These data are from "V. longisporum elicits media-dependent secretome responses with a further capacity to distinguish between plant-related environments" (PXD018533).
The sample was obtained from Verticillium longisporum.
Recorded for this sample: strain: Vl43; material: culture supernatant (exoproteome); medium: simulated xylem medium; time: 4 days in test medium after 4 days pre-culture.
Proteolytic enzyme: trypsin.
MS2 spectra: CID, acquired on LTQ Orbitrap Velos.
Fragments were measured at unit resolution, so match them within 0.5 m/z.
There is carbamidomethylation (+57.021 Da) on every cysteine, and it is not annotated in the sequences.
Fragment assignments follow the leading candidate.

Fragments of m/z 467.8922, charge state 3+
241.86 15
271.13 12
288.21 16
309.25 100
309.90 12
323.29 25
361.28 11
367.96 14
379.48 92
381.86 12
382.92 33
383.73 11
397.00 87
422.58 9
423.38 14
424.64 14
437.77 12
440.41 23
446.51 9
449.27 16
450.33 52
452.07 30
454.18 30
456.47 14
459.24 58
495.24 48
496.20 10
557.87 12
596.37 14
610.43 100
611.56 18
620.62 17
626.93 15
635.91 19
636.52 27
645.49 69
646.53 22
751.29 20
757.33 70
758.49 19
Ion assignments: b4++ (241.86) | b2-NH3 (271.13) | b2 (288.21) | b5++ (323.29) | y6++ (379.48) | b6++ (397.00) | b7++ (454.18) | y4 (495.24) | y4 isotope (496.20) | y9++ (557.87) | y5 (610.43) | y5 isotope (611.56) | y10++ (635.91) | b5 (645.49) | b5 isotope (646.53) | y6 (757.33) | y6 isotope (758.49)
Best hit: MRPPYFDYNAK (very strong)
Modified residues: none; Calculated mass: 1400.6547 Da; Error: +0.0 ppm; Matched intensity: 55%; Cleavages seen: 6 of 10; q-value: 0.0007; Precursor neutral mass: 1400.655 Da; Termini: one end was not made by the enzyme; Order not shown by the fragments: Y8-K11